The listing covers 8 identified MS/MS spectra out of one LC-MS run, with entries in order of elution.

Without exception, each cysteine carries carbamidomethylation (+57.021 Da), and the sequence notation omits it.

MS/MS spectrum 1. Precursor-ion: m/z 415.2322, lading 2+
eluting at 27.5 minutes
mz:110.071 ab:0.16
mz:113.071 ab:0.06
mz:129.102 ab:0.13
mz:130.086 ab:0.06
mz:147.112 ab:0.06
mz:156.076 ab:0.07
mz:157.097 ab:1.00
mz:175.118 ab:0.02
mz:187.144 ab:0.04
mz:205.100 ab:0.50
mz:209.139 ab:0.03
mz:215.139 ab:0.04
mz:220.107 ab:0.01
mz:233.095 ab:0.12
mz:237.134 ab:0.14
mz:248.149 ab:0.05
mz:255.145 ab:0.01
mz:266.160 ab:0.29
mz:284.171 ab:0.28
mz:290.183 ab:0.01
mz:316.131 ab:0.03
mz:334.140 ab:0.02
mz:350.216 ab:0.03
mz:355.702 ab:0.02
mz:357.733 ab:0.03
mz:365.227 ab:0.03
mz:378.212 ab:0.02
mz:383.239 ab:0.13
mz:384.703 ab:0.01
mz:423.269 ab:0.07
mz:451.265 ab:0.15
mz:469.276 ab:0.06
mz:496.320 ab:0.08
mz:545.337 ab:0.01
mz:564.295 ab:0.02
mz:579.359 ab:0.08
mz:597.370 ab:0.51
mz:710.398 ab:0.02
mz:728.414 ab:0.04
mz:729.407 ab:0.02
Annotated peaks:
mz,ion
147.112,y1 +K
284.171,y2 +H
383.239,y3 +V
496.320,y4 +L
597.370,y5 +T
728.414,y6 +M
233.095,b2 +TM
334.140,b3 +T
129.102,y1-H2O
130.086,y1-NH3
266.160,y2-H2O
365.227,y3-H2O
579.359,y5-H2O
290.183,y5-H2O++
710.398,y6-H2O
355.702,y6-H2O++
316.131,b3-H2O
205.100,a2
187.144,internal TL-CO
209.139,internal VH-CO
215.139,internal TL
237.134,internal VH
350.216,internal LVH
451.265,internal TLVH
110.071,immonium H
Candidate: TMTLVHK (prob. 99%)

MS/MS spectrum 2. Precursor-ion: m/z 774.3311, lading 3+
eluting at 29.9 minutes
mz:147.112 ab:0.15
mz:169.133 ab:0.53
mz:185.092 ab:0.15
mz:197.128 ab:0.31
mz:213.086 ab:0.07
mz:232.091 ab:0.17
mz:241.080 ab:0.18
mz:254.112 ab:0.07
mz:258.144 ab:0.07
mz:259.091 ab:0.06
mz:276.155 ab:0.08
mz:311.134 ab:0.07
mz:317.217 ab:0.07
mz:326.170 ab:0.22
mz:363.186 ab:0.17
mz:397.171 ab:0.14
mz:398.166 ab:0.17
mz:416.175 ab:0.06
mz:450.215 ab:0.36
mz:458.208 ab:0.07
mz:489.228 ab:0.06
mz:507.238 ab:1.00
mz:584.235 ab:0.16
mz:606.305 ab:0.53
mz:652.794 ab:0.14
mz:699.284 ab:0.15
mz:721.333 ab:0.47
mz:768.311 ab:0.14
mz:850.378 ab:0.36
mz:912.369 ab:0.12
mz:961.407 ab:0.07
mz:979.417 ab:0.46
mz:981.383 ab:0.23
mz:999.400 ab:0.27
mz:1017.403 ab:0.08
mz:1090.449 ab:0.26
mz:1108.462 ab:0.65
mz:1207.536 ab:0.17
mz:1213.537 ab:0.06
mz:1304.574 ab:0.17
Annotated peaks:
mz,ion
147.112,y1 +K
276.155,y2 +E
363.186,y3 +S
450.215,y4 +S
507.238,y5 +G
606.305,y6 +V
721.333,y7 +D
850.378,y8 +E
979.417,y9 +E
1108.462,y10 +E
1207.536,y11 +V
1304.574,y12 +P
652.794,y12++
232.091,b3 +SGS
416.175,b5 +PS
1017.403,b12
1213.537,b14 +PV
258.144,y2-H2O
489.228,y5-H2O
961.407,y9-H2O
1090.449,y10-H2O
311.134,b4-H2O
398.166,b5-H2O
912.369,b11-H2O
999.400,b12-H2O
169.133,internal PV-CO
185.092,internal SP
197.128,internal PV
213.086,internal PD
241.080,internal EE-H2O
259.091,internal EE
326.170,internal PVE
397.171,internal PSPD
699.284,internal PVEEED
Candidate: SGSPSPDSGSASPVEEEDVGSSEK (prob. 99%)

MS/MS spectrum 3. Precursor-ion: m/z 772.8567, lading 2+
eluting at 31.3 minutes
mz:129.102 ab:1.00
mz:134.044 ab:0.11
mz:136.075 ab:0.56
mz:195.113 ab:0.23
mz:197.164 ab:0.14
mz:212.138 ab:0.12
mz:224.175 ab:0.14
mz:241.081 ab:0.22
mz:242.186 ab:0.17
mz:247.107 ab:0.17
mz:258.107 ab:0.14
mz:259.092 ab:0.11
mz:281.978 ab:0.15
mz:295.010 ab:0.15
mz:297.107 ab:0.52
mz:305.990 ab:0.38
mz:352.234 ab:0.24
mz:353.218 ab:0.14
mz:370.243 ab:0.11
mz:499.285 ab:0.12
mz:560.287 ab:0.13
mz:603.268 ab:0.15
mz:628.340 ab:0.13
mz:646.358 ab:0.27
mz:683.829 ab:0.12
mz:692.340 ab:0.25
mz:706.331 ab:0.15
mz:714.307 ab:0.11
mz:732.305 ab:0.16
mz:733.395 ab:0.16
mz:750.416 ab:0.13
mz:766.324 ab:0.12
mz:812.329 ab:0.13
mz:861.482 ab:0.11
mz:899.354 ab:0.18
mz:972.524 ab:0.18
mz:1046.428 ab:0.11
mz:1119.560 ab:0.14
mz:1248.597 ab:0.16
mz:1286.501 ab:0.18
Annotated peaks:
mz,ion
134.044,y1 +D
297.107,y2 +Y
812.329,y6
899.354,y7 +S
1046.428,y8 +F
242.186,b2 +KL
370.243,b3 +Q
499.285,b4 +E
646.358,b5 +F
733.395,b6 +S
861.482,b7 +K
1119.560,b9 +EE
560.287,b9++
1248.597,b10 +E
706.331,b11++ +Y
1286.501,y10-NH3
224.175,b2-H2O
352.234,b3-H2O
353.218,b3-NH3
628.340,b5-H2O
972.524,b8-H2O
241.081,internal EE-H2O
258.107,internal QE
259.092,internal EE
136.075,immonium Y
Candidate: KLQEFSKEEEYD (prob. 99%)

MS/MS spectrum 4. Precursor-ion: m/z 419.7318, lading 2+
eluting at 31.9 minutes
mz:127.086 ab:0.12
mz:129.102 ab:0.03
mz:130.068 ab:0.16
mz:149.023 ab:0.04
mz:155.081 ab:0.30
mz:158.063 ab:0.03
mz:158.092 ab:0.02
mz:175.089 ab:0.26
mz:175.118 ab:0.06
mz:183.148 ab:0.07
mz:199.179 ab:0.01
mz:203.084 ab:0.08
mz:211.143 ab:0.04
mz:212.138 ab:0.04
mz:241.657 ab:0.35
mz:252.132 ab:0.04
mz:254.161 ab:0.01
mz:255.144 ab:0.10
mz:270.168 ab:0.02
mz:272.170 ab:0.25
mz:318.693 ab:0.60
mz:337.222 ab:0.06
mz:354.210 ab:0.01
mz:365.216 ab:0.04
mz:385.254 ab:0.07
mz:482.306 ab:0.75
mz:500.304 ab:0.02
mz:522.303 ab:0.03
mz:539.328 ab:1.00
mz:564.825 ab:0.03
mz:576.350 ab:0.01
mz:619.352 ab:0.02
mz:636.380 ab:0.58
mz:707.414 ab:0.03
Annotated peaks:
mz,ion
175.118,y1 +R
272.170,y2 +P
385.254,y3 +L
482.306,y4 +P
241.657,y4++
539.328,y5 +G
270.168,y5++
636.380,y6 +P
318.693,y6++
707.414,y7 +A
354.210,y7++
203.084,b2 +MA
158.092,y1-NH3
254.161,y2-H2O
255.144,y2-NH3
522.303,y5-NH3
619.352,y6-NH3
175.089,a2
127.086,internal PG-CO
155.081,internal PG
183.148,internal PL-CO
211.143,internal PL
252.132,internal PGP
365.216,internal PGPL
Candidate: MAPGPLPR (prob. 99%)

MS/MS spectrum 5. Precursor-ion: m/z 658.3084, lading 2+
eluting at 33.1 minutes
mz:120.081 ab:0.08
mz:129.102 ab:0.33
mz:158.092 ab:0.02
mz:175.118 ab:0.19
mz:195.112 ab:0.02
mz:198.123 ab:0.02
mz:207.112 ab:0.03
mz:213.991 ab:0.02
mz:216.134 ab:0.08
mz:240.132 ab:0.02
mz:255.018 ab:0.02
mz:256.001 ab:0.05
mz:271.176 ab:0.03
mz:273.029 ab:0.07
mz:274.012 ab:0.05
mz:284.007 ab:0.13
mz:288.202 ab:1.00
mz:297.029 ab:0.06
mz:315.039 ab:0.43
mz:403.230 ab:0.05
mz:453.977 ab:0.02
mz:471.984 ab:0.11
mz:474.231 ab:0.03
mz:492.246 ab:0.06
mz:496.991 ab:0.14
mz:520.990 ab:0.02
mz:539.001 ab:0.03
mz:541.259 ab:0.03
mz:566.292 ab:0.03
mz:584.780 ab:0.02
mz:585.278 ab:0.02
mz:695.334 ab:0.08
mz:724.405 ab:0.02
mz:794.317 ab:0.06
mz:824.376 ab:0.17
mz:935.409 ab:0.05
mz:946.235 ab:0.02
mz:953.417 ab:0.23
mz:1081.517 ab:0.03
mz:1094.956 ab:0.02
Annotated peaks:
mz,ion
175.118,y1 +R
288.202,y2 +I
403.230,y3 +D
566.292,y4 +Y
695.334,y5 +E
824.376,y6 +E
953.417,y7 +E
1081.517,y8 +K
541.259,y8++
584.780,y9++ +S
492.246,b4
158.092,y1-NH3
271.176,y2-NH3
935.409,y7-H2O
474.231,b4-H2O
207.112,a2
198.123,internal SK-H2O
216.134,internal SK
120.081,immonium F
585.278,y9++ isotope
Candidate: FSKEEEYDIR (prob. 99%)

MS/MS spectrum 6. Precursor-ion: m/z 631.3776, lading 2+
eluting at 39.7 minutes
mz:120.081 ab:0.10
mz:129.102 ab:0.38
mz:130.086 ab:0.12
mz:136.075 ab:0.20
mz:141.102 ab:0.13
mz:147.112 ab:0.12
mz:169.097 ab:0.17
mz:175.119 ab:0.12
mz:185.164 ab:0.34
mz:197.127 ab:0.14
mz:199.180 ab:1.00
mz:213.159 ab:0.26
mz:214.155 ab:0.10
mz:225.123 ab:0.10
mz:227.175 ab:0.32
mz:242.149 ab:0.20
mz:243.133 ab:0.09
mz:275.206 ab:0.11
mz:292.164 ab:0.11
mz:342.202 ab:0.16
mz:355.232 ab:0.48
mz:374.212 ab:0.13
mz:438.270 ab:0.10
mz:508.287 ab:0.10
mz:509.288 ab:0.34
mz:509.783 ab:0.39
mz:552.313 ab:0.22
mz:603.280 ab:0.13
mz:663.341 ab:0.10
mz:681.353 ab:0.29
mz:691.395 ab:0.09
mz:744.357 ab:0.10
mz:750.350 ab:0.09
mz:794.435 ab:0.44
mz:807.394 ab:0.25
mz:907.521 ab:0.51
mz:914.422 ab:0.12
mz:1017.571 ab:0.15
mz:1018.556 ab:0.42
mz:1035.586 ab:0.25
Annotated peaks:
mz,ion
147.112,y1 +K
275.206,y2 +K
438.270,y3 +Y
552.313,y4 +N
681.353,y5 +E
794.435,y6 +L
907.521,y7 +L
1035.586,y8 +Q
227.175,b2 +LI
355.232,b3 +Q
129.102,y1-H2O
130.086,y1-NH3
663.341,y5-H2O
1017.571,y8-H2O
1018.556,y8-NH3
509.288,y8-H2O++
509.783,y8-NH3++
199.180,a2
214.155,internal IQ-CO
225.123,internal LE-H2O
242.149,internal IQ
243.133,internal LE
292.164,internal YK
136.075,immonium Y
Candidate: LIQLLENYKK (prob. 99%)

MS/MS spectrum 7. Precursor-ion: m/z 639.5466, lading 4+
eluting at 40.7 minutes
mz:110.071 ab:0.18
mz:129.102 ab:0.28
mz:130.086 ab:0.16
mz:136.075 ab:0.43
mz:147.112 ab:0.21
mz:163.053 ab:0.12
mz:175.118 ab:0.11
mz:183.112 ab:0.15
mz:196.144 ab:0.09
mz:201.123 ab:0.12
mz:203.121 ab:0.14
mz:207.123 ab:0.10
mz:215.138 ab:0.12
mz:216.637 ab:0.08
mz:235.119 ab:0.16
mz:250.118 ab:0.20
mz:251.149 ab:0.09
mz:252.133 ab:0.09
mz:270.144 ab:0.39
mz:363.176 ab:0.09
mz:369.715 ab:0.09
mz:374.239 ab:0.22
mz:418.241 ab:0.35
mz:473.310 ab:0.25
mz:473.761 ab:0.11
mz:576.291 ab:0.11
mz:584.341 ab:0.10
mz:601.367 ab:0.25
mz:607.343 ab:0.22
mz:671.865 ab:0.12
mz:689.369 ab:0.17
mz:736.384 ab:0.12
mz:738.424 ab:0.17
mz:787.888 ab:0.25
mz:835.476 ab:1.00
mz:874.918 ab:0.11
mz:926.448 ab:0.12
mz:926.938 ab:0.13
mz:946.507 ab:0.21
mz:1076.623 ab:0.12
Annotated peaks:
mz,ion
147.112,y1 +K
374.239,y3 +NI
473.310,y4 +V
601.367,y5 +Q
738.424,y6 +H
369.715,y6++
835.476,y7 +P
418.241,y7++
1076.623,y9 +LQ
607.343,y10++ +H
671.865,y11++ +E
736.384,y12++ +E
129.102,y1-H2O
130.086,y1-NH3
584.341,y5-NH3
946.507,y8-NH3
473.761,y8-NH3++
207.123,internal PH-CO
235.119,internal PH
251.149,internal HL
363.176,internal QPH
576.291,internal PHQVN
689.369,internal PHQVNI
110.071,immonium H
136.075,immonium Y
Candidate: (+42.01)-LTCMVNYCEEHLQPHQVNIK (prob. 99%)

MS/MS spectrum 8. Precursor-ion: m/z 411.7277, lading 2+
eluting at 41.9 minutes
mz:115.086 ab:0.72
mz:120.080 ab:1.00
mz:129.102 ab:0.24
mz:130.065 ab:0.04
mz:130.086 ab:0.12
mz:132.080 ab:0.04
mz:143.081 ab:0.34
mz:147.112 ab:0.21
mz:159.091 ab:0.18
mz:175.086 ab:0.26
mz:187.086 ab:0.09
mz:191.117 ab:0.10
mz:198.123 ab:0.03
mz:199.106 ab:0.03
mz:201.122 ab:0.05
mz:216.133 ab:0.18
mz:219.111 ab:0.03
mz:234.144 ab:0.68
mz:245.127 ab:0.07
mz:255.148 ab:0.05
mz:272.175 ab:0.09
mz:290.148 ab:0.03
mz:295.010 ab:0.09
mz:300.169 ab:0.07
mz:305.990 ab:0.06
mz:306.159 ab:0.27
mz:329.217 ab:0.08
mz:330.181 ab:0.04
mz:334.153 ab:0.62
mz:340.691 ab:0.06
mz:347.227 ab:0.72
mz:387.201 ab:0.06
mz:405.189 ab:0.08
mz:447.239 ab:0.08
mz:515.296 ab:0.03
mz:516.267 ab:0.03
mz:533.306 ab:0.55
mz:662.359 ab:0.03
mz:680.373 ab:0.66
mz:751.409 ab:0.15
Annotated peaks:
mz,ion
147.112,y1 +K
234.144,y2 +S
347.227,y3 +L
533.306,y4 +W
680.373,y5 +F
340.691,y5++
751.409,y6 +A
143.081,b2 +AA
290.148,b3 +F
129.102,y1-H2O
130.086,y1-NH3
216.133,y2-H2O
329.217,y3-H2O
515.296,y4-H2O
662.359,y5-H2O
115.086,a2
191.117,internal AF-CO
201.122,internal LS
219.111,internal AF
272.175,internal WL-CO
300.169,internal WL
306.159,internal FW-CO
334.153,internal FW
387.201,internal WLS
405.189,internal AFW
447.239,internal FWL
120.080,immonium F
159.091,immonium W
Candidate: AAFWLSK (prob. 99%)

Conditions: Organism of origin: Homo sapiens. The technique used to fragment the peptides was HCD.